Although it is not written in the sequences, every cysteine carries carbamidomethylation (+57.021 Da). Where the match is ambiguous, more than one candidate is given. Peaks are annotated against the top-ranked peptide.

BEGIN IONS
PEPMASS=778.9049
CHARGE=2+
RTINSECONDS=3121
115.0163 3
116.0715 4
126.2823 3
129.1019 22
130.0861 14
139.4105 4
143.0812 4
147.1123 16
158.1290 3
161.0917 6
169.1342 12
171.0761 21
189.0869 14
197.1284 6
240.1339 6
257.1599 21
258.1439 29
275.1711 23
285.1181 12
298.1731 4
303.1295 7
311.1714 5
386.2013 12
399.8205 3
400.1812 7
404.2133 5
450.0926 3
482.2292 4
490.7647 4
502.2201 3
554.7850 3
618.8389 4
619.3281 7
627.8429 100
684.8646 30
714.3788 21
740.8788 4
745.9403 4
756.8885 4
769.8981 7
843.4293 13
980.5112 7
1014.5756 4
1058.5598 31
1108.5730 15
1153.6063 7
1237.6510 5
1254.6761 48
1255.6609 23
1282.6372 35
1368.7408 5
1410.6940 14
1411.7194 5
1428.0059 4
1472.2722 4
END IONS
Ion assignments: 627.8429 is y11²⁺, 1254.6761 is y11, 1282.6372 is b12, 1058.5598 is y9, 684.8646 is y12²⁺, 258.1439 is y2-NH3, 275.1711 is y2, 129.1019 is y1-H2O, 171.0761 is b2-H2O, 257.1599 is y2-H2O, 714.3788 is y6, 147.1123 is y1, 130.0861 is y1-NH3, 189.0869 is b2, 1410.6940 is b13, 843.4293 is b8, 386.2013 is y3-H2O, 285.1181 is b3-H2O, 169.1342 is internal PV-CO, 1153.6063 is b11, 400.1812 is b4, 769.8981 is precursor-H2O²⁺, 619.3281 is y11-NH3²⁺, 303.1295 is b3, 197.1284 is internal PV, 161.0917 is a2, 404.2133 is y3, 1237.6510 is y11-NH3, 311.1714 is internal NPV, 298.1731 is internal PVT, 618.8389 is y11-H2O²⁺, 482.2292 is b5-NH3
Potential peptides:
  STNPVTSRPNVEQK - very strong
PTMs: none | Molecular formula: C64H109N21O24 | Precursor error: -0.1 ppm | Share of listed intensity explained: 82% | Backbone bonds with an ion: 8 of 13 | Protein match: Uncharacterized protein (TRIADDRAFT_59660, B3S633) | Order not shown by the fragments: S1-T2, T6-R8, P9-V11

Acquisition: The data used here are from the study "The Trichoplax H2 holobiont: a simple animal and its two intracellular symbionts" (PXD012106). Taxonomy: Trichoplax sp. H2. Recorded for this sample: material: whole animals. The protein sample was treated with trypsin for digestion. Precursors were fragmented using HCD; instrument: Q Exactive.